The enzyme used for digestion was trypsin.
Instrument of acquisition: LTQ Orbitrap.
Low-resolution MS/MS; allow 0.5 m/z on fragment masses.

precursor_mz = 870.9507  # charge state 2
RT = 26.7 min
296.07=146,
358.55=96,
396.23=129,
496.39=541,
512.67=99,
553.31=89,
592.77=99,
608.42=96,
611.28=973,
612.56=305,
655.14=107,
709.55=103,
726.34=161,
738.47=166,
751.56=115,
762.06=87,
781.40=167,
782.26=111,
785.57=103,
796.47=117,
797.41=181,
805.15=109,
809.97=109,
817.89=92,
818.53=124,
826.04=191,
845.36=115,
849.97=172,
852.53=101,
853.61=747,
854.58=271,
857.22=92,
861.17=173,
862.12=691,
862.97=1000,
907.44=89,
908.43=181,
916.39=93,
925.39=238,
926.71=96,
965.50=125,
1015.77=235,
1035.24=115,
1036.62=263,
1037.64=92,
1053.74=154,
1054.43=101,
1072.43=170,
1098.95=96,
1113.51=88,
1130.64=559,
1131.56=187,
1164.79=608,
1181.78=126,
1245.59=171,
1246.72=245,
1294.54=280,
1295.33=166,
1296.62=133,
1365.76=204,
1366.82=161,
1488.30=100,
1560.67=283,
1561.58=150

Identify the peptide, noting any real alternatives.
- K[+6.0201]IQALQQQADDAEDR[+6.0201] | high

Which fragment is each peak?
296.07  y(2)
496.39  y(4)
611.28  y(5)
726.34  y(6)
797.41  y(7)
925.39  y(8)
1294.54  y(11)
1365.76  y(12)
1015.77  b(9)
1130.64  b(10)
1245.59  b(11)
1560.67  b(14)
907.44  y(8)-H2O
908.43  y(8)-NH3
862.12  precursor-H2O²⁺
1131.56  b(10) M+1
1366.82  y(12) M+1
1561.58  b(14) M+1

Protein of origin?
Tropomyosin alpha-4 chain (Tpm4, Q6IRU2), residues 13 to 27.

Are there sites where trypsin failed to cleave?
Missed sites: 0.

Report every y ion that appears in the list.
y2, y4, y5, y6, y7, y8, y11 and y12.